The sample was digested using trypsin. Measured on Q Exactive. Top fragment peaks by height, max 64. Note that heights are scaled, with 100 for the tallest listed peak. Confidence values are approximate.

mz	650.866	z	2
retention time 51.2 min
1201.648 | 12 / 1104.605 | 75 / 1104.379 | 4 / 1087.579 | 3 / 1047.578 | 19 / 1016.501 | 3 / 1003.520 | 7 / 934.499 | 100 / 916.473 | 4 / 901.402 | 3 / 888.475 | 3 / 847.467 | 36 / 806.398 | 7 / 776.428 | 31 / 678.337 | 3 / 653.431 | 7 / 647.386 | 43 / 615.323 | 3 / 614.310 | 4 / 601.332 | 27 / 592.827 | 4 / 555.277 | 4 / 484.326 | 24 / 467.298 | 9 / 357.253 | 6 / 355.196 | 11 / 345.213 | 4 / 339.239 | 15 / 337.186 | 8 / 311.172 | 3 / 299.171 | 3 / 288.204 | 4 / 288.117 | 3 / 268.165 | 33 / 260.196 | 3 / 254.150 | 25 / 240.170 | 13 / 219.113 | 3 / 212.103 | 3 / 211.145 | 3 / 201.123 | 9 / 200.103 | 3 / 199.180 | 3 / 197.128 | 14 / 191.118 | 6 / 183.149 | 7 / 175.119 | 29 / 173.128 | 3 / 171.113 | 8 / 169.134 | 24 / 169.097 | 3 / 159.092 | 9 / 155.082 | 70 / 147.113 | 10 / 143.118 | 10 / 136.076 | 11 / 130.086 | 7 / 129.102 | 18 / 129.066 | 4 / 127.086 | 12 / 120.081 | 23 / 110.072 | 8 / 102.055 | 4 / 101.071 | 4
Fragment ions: 934.499 -> y8 | 1104.605 -> y10 | 155.082 -> internal PG | 647.386 -> y5 | 847.467 -> y7 | 268.165 -> internal PGL | 776.428 -> y6 | 175.119 -> y1 | 601.332 -> y11^2 | 254.150 -> b3 | 169.134 -> a2 | 484.326 -> y4 | 1047.578 -> y9 | 197.128 -> b2 | 127.086 -> internal PG-CO | 1201.648 -> y11 | 136.076 -> imm(Y) | 355.196 -> internal PGLS | 143.118 -> internal GL-CO | 201.123 -> internal LS | 467.298 -> y4-NH3 | 171.113 -> internal GL | 555.277 -> internal PGLSAE | 288.204 -> y2 | 102.055 -> imm(E) | 173.128 -> internal LS-CO | 288.117 -> internal SAE | 1087.579 -> y10-NH3
Top hit: VPGLSAEYPVIR (99%)
Molecular formula: C60H97N15O17
Intensity explained: 75%
Bonds covered: 10 of 11
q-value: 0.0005
Measured neutral mass: 1299.717 Da